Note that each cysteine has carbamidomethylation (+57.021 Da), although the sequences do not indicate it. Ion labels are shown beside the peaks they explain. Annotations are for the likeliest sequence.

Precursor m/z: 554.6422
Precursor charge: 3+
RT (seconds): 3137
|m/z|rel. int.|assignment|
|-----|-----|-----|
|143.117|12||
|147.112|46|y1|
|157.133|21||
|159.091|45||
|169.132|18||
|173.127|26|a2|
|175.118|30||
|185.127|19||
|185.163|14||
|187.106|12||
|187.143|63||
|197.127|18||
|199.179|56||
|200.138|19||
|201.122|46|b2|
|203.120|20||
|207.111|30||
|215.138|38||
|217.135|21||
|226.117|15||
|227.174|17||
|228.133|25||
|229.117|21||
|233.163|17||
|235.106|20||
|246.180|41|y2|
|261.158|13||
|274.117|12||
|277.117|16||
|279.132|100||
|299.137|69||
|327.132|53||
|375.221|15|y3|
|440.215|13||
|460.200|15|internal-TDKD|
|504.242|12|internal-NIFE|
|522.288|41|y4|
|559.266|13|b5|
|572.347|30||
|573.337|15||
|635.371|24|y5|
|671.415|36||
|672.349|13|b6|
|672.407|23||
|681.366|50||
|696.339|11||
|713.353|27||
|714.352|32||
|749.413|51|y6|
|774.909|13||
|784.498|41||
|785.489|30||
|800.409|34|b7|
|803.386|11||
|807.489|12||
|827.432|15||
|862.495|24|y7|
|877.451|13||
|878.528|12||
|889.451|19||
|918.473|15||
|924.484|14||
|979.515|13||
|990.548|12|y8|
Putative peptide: VTDKDIQINIFEVK
Confidence: 0.99
Modifications: none
Formula: C75H124N18O24
Calculated monoisotopic mass: 1660.9036 Da
Mass error: +0.7 ppm
Explained intensity: 25%
Precursor neutral mass: 1660.905 Da

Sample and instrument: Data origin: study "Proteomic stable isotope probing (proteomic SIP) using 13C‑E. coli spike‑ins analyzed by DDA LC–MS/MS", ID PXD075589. Conditions of this sample: organism: mouse gut microbiome with Escherichia coli spike-in; material: feces peptides spiked with E. coli peptides; treatment: 13C-labeled E. coli peptide spike-in; dose: 50 atom% 13C. The digestion used trypsin. Mass spectrometer Orbitrap Fusion, fragmentation HCD.